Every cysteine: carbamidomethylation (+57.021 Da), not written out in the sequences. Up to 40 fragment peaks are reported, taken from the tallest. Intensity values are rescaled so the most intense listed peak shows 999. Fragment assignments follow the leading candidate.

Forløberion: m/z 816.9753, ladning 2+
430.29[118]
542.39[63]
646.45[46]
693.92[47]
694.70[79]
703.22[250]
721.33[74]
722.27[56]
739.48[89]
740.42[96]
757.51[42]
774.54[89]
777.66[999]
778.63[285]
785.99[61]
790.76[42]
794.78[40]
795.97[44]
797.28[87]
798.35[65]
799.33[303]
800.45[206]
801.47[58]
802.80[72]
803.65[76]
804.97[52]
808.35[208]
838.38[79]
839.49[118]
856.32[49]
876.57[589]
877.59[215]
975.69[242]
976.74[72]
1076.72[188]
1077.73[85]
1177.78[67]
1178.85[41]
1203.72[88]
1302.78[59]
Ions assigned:
y4	430.29
y7 +PHI	777.66
y8 +V	876.57
y9 +V	975.69
y10 +T	1076.72
y11 +T	1177.78
y12^2 +N	646.45
y13^2 +L	703.22
b7	757.51
b11	1203.72
b12 +V	1302.78
b7-H2O	739.48
b7-NH3	740.42
b8-H2O	838.38
b8-NH3	839.49
p-H2O^2	808.35
y7+i	778.63
y8+i	877.59
y9+i	976.74
y10+i	1077.73
y11+i	1178.85
What it could be: {"IDLNTTVVPHIVVGR": 0.99}
Modified residues: none
Calculated monoisotopic mass: 1631.9359 Da
Share of listed intensity explained: 72%
Backbone bonds with an ion: 9 of 14
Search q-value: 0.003
Organism: Saccharomyces cerevisiae

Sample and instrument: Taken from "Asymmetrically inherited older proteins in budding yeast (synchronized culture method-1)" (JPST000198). Origin (species): Saccharomyces cerevisiae. Recorded for this sample: material: daughter cells; treatment: alpha-factor synchronization; time: one cell cycle after G1 release; fraction: fraction 16. The proteins were cleaved with trypsin. Run on LTQ Orbitrap. Fragments were measured at unit resolution, so match them within 0.5 m/z.